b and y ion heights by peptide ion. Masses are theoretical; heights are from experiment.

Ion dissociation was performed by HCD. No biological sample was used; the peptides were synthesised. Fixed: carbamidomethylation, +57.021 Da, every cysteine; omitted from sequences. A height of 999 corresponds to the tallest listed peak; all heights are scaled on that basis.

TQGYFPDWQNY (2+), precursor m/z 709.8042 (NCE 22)
```text
1237.5272|91 (b10)
1189.4949|65 (y9)
1123.4844|420 (b9)
995.4258|226 (b8)
969.4101|237 (y7)
822.3417|999 (y6)
809.3464|126 (b7)
597.2667|596 (b5)
450.1983|196 (b4)
296.1241|557 (y2)
287.1350|133 (b3)
230.1135|267 (b2)
182.0812|418 (y1)
```

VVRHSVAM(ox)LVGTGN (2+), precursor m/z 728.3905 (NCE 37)
```text
1165.6510|16 (b11)
1108.6295|52 (b10)
1009.5612|67 (b9)
896.4771|130 (b8)
749.4417|126 (b7)
678.4045|91 (b6)
583.3292|14 (b11++)
579.3362|58 (b5)
554.8184|25 (b10++)
505.2842|225 (b9++)
492.3041|24 (b4)
448.7422|999 (b8++)
447.2198|29 (y5)
375.2245|370 (b7++)
355.2452|51 (b3)
348.1514|35 (y4)
291.1299|47 (y3)
199.1441|14 (b2)
190.0822|148 (y2)
133.0608|135 (y1)
```

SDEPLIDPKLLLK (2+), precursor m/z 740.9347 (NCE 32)
```text
1334.7566|16 (b12)
1278.8031|8 (y11)
1221.6725|40 (b11)
1149.7605|365 (y10)
1108.5885|25 (b10)
1052.7078|157 (y9)
939.6237|382 (y8)
826.5397|422 (y7)
770.3567|31 (b7)
711.5127|999 (y6)
655.3297|51 (b6)
639.9052|14 (y11++)
614.4600|29 (y5)
575.3839|926 (y10++)
542.2457|148 (b5)
526.8575|67 (y9++)
486.3650|82 (y4)
470.3155|46 (y8++)
429.1616|173 (b4)
413.7735|12 (y7++)
373.2809|83 (y3)
356.2600|29 (y6++)
332.1089|184 (b3)
260.1969|145 (y2)
203.0663|469 (b2)
147.1128|183 (y1)
```